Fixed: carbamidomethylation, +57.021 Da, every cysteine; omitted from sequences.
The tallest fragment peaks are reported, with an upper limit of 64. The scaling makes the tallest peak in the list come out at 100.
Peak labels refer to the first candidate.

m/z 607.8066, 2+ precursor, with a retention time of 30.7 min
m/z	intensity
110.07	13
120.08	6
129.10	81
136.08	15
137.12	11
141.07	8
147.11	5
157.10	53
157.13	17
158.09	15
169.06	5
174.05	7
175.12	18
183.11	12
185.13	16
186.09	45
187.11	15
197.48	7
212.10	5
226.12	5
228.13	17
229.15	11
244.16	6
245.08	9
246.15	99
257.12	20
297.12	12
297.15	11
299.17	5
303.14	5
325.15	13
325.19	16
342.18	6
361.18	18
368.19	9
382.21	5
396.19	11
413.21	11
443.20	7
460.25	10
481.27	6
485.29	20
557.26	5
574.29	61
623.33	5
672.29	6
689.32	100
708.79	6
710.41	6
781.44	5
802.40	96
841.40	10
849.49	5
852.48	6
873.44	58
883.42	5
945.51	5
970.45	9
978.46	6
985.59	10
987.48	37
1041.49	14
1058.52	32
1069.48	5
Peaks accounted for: 129.10 a2 | 157.10 b2 | 157.13 int AL-CO | 158.09 y1-NH3 | 175.12 y1 | 185.13 int AL | 186.09 int AN | 228.13 b3 | 246.15 y2 | 257.12 int ANA | 299.17 int NAL | 325.15 b4-NH3 | 342.18 b4 | 361.18 y3 | 396.19 b5-NH3 | 413.21 b5 | 460.25 y4 | 557.26 y5-NH3 | 574.29 y5 | 672.29 y6-NH3 | 689.32 y6 | 802.40 y7 | 873.44 y8 | 970.45 y9-NH3 | 987.48 y9 | 1041.49 y10-NH3 | 1058.52 y10
Best match: GVANALDNVDAR (0.99)
Elemental formula: C49H83N17O19
Mass error: -5.3 ppm
Protein: Ubiquitin-like modifier-activating enzyme 1 (UBA1, P22314)
Position in protein: 570-581
Order not shown by the fragments: G1-V2

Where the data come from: Organism: Homo sapiens. Recorded for this sample: strain: HEK293; material: cells; extract: total proteome; method: SILAC labelling; fraction: 12. Precursors were fragmented using HCD.